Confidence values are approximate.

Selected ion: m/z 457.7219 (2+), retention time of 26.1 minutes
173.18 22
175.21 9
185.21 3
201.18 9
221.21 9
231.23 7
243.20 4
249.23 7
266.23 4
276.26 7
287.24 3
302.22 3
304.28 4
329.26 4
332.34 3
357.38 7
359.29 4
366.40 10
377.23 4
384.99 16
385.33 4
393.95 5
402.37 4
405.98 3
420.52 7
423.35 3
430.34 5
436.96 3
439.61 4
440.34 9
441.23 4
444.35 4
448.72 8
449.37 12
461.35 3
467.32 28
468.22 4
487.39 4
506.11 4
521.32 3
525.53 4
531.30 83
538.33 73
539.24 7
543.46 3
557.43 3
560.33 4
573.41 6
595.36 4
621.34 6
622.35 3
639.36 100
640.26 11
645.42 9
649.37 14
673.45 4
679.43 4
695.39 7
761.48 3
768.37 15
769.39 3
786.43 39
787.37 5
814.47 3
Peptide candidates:
1. GAFTAYER | 0.99
Molecular formula: C41H59N11O13
Theoretical neutral mass: 913.4294 Da
Mass error: -0.1 ppm
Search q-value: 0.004
Precursor neutral mass: 913.429 Da
Order not shown by the fragments: G1-A2
Interpreted peaks: 175.21 -> y1 | 276.26 -> b3 | 287.24 -> y2-NH3 | 304.28 -> y2 | 359.29 -> b4-H2O | 377.23 -> b4 | 384.99 -> y6-H2O 2+ | 430.34 -> b5-H2O | 448.72 -> p-H2O 2+ | 467.32 -> y3 | 468.22 -> y3 isotope | 521.32 -> y4-NH3 | 538.33 -> y4 | 539.24 -> y4 isotope | 621.34 -> y5-H2O | 639.36 -> y5 | 640.26 -> y5 isotope | 768.37 -> y6-H2O | 786.43 -> y6 | 787.37 -> y6 isotope

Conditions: Sample details: run type: fraction series; organism: Candidatus Nanohaloarchaeum antarcticus with Halorubrum lacusprofundi (enrichment co-culture); material: cells (whole cell protein extract); extract: SDS-PAGE gel slice, in-gel trypsin digest; fraction: gel slice 52-95 kDa. Protease used: trypsin. The spectra were recorded on Orbitrap Fusion Lumos. Fragment masses are of low resolution, good to about 0.5 m/z.